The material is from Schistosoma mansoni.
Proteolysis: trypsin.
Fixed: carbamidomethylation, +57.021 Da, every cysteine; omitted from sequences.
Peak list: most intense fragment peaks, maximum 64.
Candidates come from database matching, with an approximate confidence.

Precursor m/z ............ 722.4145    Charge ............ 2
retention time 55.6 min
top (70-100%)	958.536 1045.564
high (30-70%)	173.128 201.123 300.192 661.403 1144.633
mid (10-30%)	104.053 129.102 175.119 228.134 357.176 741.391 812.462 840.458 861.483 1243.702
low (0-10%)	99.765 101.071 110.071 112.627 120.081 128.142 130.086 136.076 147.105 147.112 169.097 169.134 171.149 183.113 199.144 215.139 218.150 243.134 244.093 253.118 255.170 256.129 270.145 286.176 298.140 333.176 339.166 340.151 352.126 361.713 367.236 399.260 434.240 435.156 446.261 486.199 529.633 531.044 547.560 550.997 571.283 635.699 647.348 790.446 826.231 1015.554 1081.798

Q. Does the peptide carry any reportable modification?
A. The answer is no.

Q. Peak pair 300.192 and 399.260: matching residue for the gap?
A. The distance between the peaks is 99.068, which fits the residue mass of valine (V), 99.068.

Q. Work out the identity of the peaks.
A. [(175.12, "y1+"), (661.40, "y5+"), (790.45, "y6+"), (861.48, "y7+"), (958.54, "y8+"), (1045.56, "y9+"), (1144.63, "y10+"), (1243.70, "y11+"), (201.12, "b2+"), (300.19, "b3+"), (399.26, "b4+"), (434.24, "y3-NH3+"), (183.11, "b2-H2O+"), (173.13, "a2+"), (169.10, "internal PA"), (171.15, "internal VV-CO"), (199.14, "internal VV"), (256.13, "internal SPA"), (286.18, "internal VVS"), (298.14, "internal PAE"), (136.08, "immonium Y")]

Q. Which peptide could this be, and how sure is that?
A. SIVVSPAEPIYLR
Confidence: 0.99

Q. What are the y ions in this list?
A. y1, y5, y6, y7, y8, y9, y10 and y11.

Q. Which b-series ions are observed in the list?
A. b2, b3 and b4.

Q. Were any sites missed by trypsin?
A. Zero.